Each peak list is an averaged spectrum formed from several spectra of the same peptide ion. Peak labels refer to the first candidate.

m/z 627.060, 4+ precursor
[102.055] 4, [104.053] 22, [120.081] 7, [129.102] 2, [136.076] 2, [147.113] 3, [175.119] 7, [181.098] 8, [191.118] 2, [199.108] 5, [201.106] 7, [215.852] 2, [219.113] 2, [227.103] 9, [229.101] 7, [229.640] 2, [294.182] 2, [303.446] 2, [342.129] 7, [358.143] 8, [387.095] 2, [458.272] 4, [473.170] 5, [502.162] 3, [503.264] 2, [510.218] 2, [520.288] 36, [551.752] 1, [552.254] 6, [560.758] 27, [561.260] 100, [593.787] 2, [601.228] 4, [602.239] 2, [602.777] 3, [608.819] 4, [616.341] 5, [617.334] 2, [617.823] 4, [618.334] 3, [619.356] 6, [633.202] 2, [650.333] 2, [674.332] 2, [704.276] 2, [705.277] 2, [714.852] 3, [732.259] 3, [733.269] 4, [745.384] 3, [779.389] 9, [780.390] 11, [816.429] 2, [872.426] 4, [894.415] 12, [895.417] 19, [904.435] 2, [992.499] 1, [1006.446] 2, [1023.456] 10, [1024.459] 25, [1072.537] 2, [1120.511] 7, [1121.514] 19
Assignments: {"y_1": 175.12, "y_4": 458.27, "y_4(2+)": 229.64, "y_6": 616.34, "y_7": 745.38, "y_8": 816.43, "b_7": 904.44, "b_10(2+)": 593.79, "b_11(2+)": 650.33, "b_12(2+)": 714.85, "imm(E)": 102.06, "imm(M)": 104.05, "imm(F)": 120.08, "imm(Y)": 136.08, "y_6+i": 617.33}
What it could be:
1) M(ox)KHYSIQPANLEFNAEGTPVSR - 0.90
Matched intensity: 14% | Residues whose order the peaks leave open: M1-Q7, P8-N10, F13-N14, G17-T18, P19-S21

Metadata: Source organism: Escherichia coli. Acquired with HCD fragmentation.